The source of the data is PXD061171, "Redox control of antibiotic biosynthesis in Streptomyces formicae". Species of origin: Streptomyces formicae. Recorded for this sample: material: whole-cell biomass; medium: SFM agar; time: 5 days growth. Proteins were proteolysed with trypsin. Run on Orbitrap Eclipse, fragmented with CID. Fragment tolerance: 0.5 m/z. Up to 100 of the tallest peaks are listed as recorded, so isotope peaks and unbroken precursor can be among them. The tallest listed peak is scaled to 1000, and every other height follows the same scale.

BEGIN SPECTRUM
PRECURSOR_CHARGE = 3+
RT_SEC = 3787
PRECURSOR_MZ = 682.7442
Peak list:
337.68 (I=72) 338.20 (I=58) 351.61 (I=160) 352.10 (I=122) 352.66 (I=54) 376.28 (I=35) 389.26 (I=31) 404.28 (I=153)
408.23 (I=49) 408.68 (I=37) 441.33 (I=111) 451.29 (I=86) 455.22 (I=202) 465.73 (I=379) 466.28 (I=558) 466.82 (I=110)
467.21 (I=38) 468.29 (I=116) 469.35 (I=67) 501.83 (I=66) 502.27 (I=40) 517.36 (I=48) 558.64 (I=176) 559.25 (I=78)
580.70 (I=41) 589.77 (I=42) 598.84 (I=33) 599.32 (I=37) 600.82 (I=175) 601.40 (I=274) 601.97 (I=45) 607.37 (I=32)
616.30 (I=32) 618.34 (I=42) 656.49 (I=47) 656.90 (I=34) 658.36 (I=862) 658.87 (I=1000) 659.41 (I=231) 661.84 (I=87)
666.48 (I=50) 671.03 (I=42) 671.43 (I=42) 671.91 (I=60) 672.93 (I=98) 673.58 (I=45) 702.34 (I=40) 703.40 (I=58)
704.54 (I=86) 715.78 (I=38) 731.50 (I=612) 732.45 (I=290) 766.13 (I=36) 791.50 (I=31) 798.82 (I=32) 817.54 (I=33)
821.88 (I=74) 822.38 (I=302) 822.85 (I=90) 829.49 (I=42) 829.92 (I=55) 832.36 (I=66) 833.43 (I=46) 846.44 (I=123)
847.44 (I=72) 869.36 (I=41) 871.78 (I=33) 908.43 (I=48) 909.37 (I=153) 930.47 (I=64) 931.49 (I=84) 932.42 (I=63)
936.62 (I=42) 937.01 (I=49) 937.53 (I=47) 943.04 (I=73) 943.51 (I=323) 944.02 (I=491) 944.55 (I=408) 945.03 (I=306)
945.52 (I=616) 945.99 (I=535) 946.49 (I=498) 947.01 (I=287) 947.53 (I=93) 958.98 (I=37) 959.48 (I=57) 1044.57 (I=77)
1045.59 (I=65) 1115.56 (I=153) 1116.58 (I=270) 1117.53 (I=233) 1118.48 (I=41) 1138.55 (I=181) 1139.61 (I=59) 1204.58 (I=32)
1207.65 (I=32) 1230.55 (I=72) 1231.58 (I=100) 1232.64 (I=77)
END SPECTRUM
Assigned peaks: 376.28 (a1), 404.28 (b1), 451.29 (y1), 517.36 (b2), 600.82 (y9²⁺), 607.37 (y3), 616.30 (b3), 658.87 (y10²⁺), 671.91 (b10²⁺), 704.54 (y4), 731.50 (b4), 732.45 (b4 isotope), 791.50 (y5), 822.38 (y13²⁺), 846.44 (b5), 847.44 (b5 isotope), 1044.57 (y8), 1045.59 (y8 isotope)
What it could be:
* [TMTpro]-VLVDDRPGVSPGVK[TMTpro], firm
Error: -1.1 ppm; Matched intensity: 23%; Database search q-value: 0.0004; From protein: Proline--tRNA ligase (proS, A0A291QGY0); Observed mass: 2045.211 Da; Order taken from the database: P7-V9, G12-V13